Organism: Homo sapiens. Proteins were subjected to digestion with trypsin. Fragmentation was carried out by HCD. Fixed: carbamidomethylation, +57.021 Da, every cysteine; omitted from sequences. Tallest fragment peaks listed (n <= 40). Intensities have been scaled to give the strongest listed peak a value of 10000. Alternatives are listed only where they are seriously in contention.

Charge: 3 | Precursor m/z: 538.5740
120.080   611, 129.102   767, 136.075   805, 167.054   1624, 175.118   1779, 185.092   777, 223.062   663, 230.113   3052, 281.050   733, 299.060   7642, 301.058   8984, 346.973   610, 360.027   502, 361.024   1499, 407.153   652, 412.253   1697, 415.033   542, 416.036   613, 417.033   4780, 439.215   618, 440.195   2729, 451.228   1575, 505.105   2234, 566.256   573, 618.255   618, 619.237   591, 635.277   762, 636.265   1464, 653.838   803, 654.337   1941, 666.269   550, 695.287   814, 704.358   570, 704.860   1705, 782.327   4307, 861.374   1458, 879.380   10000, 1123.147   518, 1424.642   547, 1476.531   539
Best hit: TQYN(+0.98)QVPSEDFER, 60% or TQYNQ(+0.98)VPSEDFER, 40%
The doubt is over which residue is modified.
Organism: Homo sapiens
What each peak is under the best match: imm(F) at 120.080, imm(Y) at 136.075, y1 at 175.118, internal PS at 185.092, b2 at 230.113, internal QYN(+0.98) at 407.153, y7(2+) at 440.195, y3 at 451.228, y4 at 566.256, b5-H2O at 618.255, b5-NH3 at 619.237, b5 at 636.265, y6 at 782.327, y7-H2O at 861.374, y7 at 879.380